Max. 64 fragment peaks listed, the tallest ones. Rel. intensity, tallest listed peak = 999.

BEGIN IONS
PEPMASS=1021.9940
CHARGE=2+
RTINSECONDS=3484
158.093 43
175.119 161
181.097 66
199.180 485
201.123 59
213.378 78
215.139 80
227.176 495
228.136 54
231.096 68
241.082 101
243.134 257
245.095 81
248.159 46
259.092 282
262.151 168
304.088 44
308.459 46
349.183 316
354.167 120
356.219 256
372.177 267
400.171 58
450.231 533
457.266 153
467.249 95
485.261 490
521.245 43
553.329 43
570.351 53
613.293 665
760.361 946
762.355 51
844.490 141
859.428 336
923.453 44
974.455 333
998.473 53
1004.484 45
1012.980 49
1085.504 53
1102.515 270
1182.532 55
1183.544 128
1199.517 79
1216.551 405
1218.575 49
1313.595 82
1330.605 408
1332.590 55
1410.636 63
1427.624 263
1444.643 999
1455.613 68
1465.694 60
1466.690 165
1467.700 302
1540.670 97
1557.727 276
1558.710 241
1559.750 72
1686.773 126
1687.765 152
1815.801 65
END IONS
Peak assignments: y1 +R = 175.12 | y2 +S = 262.15 | y3 +S = 349.18 | y4 +T = 450.23 | y5 +Y = 613.29 | y6 +F = 760.36 | y7 +V = 859.43 | y8 +D = 974.46 | y9 +Q = 1102.52 | y10 +N = 1216.55 | y11 +N = 1330.61 | y12 +N = 1444.64 | y13 +I = 1557.73 | y14 +E = 1686.77 | y15 +E = 1815.80 | b2 +LL = 227.18 | b3 +E = 356.22 | b4 +E = 485.26 | y1-NH3 = 158.09 | y12-NH3 = 1427.62 | b4-H2O = 467.25 | b8-NH3 = 923.45 | a2 = 199.18 | a4 = 457.27 | p-NH3²⁺ = 1012.98 | internal LE-CO = 215.14 | internal IN = 228.14 | internal EE-CO = 231.10 | internal EE-H2O = 241.08 | internal LE = 243.13 | internal EE = 259.09 | internal LEE-H2O = 354.17 | internal LEE = 372.18 | y14 13C = 1687.77
Peptide: LLEEINNNQDVFYTSSR picked at isotope +1
Confidence: 90%
Close rivals: none
Elemental formula: C88H136N24O32 | Matched intensity: 80% | Cleavages seen: 15 of 16

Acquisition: The sample was sourced from Maribacter sp. MAR_2009_72. Recorded for this sample: strain: MAR_2009_72 (DSM 29384); material: cells; medium: HaHa_100V with 0.3 g/L casamino acids; treatment: galactose; dose: 2 g/L; time: harvest at OD600 0.25. Protein digestion was performed with trypsin. Acquisition: HCD on Q Exactive HF.